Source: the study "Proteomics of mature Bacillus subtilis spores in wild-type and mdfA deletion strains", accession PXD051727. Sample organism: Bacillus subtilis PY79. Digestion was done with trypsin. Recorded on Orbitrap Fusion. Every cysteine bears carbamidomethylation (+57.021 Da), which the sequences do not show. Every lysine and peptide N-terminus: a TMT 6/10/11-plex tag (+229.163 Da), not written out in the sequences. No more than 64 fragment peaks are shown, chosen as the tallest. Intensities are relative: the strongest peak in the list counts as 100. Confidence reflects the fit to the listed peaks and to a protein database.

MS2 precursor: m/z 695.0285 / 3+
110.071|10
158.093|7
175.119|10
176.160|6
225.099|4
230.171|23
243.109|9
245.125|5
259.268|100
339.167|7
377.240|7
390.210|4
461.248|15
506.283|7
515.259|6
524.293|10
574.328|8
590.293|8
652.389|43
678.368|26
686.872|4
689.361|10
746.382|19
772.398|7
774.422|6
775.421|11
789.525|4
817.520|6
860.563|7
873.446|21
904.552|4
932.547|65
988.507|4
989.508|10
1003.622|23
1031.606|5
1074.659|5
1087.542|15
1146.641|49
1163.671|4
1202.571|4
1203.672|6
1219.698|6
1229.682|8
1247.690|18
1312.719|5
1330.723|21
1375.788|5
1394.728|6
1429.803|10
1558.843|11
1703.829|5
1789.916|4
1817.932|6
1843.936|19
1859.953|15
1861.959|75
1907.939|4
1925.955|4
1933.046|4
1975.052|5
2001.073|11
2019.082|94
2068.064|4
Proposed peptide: TKEDVDTM[Oxidation]VEAGASR, 99%
Calculated mass: 2082.0669 Da | Precursor mass error: -1.5 ppm | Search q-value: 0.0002 | Measured neutral mass: 2082.064 Da
Ions assigned: y1-NH3 (158.093), y1 (175.119), tag ion (230.171), y2-NH3 (245.125), y4 (390.210), y5 (461.248), y6 (590.293), y7 (689.361), y8-CH4SO (772.398), a3 (789.525), b3 (817.520), y9-CH4SO (873.446), a4 (904.552), b4 (932.547), y11-CH4SO (1087.542), b6 (1146.641), y12-CH4SO (1202.571), a7 (1219.698), b7-H2O (1229.682), b7 (1247.690), b8-CH4SO (1330.723), b8 (1394.728), b9-CH4SO (1429.803), b10-CH4SO (1558.843)